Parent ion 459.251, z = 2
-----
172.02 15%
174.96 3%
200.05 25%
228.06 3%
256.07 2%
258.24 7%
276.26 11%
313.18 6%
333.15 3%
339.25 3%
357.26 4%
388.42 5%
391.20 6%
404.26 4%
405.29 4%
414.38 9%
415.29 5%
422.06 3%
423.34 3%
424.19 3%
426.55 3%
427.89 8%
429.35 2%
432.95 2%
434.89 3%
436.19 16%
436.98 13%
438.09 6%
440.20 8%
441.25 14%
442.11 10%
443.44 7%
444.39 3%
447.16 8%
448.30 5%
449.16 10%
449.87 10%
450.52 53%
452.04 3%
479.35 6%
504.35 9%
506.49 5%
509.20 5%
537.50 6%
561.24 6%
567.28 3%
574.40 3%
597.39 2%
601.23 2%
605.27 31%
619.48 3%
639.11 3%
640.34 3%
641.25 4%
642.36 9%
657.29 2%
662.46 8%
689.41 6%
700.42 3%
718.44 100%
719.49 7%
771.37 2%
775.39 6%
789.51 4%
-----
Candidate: AQLSLEEK
Chance of being right: 80%
Lower-ranked matches: none of these, probability 20%
Neutral mass: 916.487 Da
Explained peaks:
-----
172.02 15% "a2"
174.96 3% "none"
200.05 25% "b2"
228.06 3% "none"
256.07 2% "none"
258.24 7% "y2-H2O"
276.26 11% "y2"
313.18 6% "b3"
333.15 3% "none"
339.25 3% "none"
357.26 4% "none"
388.42 5% "none"
391.20 6% "none"
404.26 4% "none"
405.29 4% "y3"
414.38 9% "none"
415.29 5% "none"
422.06 3% "none"
423.34 3% "none"
424.19 3% "none"
426.55 3% "none"
427.89 8% "none"
429.35 2% "none"
432.95 2% "none"
434.89 3% "none"
436.19 16% "none"
436.98 13% "none"
438.09 6% "none"
440.20 8% "none"
441.25 14% "none"
442.11 10% "none"
443.44 7% "none"
444.39 3% "none"
447.16 8% "none"
448.30 5% "none"
449.16 10% "none"
449.87 10% "none"
450.52 53% "precursor-H2O(2+)"
452.04 3% "none"
479.35 6% "none"
504.35 9% "none"
506.49 5% "none"
509.20 5% "none"
537.50 6% "none"
561.24 6% "none"
567.28 3% "none"
574.40 3% "none"
597.39 2% "none"
601.23 2% "none"
605.27 31% "y5"
619.48 3% "none"
639.11 3% "none"
640.34 3% "none"
641.25 4% "none"
642.36 9% "b6"
657.29 2% "none"
662.46 8% "none"
689.41 6% "none"
700.42 3% "y6-H2O"
718.44 100% "y6"
719.49 7% "y6 isotope"
771.37 2% "b7"
775.39 6% "none"
789.51 4% "none"
-----

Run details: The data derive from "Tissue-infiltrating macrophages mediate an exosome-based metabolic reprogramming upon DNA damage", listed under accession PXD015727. The sample comes from Mus musculus. The sample: run type: fraction series; material: bone marrow-derived macrophage conditioned medium; medium: serum-free medium; time: 24 hours culture; extract: SDS-PAGE gel slices, in-gel trypsin digest. Protease for the digest: trypsin. Mass spectrometer used: LTQ Orbitrap. Fragment m/z values are accurate only to about 0.5.